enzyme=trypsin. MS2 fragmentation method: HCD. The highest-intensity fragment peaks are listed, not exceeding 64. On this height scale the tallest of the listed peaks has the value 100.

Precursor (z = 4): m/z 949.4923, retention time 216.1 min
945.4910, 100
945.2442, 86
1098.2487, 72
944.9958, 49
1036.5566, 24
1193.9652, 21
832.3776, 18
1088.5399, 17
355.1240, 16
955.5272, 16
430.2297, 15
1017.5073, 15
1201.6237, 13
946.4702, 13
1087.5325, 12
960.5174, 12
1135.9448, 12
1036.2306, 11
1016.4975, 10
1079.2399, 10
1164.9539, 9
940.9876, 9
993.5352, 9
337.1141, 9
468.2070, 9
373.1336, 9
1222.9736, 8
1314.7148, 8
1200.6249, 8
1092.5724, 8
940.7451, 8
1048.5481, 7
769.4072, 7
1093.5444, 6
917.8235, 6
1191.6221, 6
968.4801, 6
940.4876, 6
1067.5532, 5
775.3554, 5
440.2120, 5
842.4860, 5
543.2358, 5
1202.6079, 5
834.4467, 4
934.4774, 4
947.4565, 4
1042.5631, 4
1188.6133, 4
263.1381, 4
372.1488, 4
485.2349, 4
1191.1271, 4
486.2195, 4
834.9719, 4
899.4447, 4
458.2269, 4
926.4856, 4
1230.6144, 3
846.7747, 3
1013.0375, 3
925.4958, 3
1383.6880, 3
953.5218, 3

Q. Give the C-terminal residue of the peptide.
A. It is arginine (R).

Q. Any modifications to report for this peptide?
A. No, there is none to report.

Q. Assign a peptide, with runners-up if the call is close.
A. QSSSLGEQVQTLRGEVADLELQRVEAEGQLQQLR - 99%

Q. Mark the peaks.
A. 842.4860 y7+, 1042.5631 y9+, 955.5272 y16++, 1013.0375 y17++, 1191.1271 y21++, 917.8235 y24+++, 960.5174 y25+++, 993.5352 y26+++, 1036.2306 y27+++, 1079.2399 y28+++, 1098.2487 y29+++, 1135.9448 y30+++, 1164.9539 y31+++, 1193.9652 y32+++, 1222.9736 y33+++, 953.5218 y8-H2O+, 769.4072 y13-NH3++, 372.1488 b4-H2O+, 373.1336 b4-NH3+, 485.2349 b5-H2O+, 486.2195 b5-NH3+, 543.2358 b6-NH3+, 944.9958 parent-H2O++++, 945.2442 parent-NH3++++, 945.4910 parent-NH3++++ isotope, 1036.5566 y27+++ isotope, 1191.6221 y21++ isotope

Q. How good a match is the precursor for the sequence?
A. The deviation from the calculated m/z of 949.4962 is -4.2 ppm.

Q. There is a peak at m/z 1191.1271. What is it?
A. m/z: 1191.1271 | Ion: y21++ | Description: the last 21 residues (GEVADLELQRVEAEGQLQQLR), charge 2+

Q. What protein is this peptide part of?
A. Rootletin (CROCC, Q5TZA2), residues 1783 to 1816.

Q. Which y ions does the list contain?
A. y7, y9, y16, y17, y21, y24, y25, y26, y27, y28, y29, y30, y31, y32 and y33.